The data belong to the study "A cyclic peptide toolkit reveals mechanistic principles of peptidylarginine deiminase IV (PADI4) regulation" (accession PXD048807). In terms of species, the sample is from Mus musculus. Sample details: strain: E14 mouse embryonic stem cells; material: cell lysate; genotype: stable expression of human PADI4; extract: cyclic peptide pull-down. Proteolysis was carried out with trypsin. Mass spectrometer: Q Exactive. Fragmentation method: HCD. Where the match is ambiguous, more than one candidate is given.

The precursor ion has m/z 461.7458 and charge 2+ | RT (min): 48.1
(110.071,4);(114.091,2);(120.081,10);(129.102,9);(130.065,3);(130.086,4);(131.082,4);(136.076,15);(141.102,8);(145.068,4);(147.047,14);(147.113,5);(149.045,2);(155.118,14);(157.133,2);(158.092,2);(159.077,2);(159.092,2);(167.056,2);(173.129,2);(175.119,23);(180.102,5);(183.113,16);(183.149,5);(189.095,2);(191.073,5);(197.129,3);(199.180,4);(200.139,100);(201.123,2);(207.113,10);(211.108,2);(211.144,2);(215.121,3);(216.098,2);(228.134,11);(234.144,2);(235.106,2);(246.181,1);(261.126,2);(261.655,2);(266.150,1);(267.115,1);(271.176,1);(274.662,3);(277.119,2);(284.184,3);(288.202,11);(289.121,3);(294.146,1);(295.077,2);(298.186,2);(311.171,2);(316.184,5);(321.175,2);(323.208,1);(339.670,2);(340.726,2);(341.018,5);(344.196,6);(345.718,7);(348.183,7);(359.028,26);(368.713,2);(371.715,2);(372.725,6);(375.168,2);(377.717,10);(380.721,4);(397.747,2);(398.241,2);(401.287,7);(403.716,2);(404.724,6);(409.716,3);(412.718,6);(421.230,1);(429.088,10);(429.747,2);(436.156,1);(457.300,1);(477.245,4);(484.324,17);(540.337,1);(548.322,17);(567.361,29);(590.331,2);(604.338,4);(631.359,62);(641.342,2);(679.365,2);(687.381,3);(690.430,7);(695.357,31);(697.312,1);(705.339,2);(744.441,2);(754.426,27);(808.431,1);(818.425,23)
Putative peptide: NIM[+15.9949]M[+15.9949]LLR
Confidence: confident
Competing matches: -
PTMs: oxidation on M3 and oxidation on M4; Formula: C38H71N11O11S2; Calculated mass: 921.4776 Da; Error: -0.6 ppm; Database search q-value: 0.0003; Organism: Mus musculus; Neutral mass: 921.477 Da
Peak labels: 158.092 (y1-NH3); 175.119 (y1); 200.139 (a2); 211.108 (b2-NH3); 228.134 (b2); 266.150 (y4-NH3 2+); 271.176 (y2-NH3); 274.662 (y4 2+); 288.202 (y2); 311.171 (b3-CH4SO); 316.184 (y5-CH4SO 2+); 339.670 (y5-NH3 2+); 348.183 (y5 2+); 372.725 (y6-CH4SO 2+); 375.168 (b3); 401.287 (y3); 404.724 (y6 2+); 429.747 (precursor-CH4SO 2+); 484.324 (y4-CH4SO); 548.322 (y4); 631.359 (y5-CH4SO); 695.357 (y5); 744.441 (y6-CH4SO)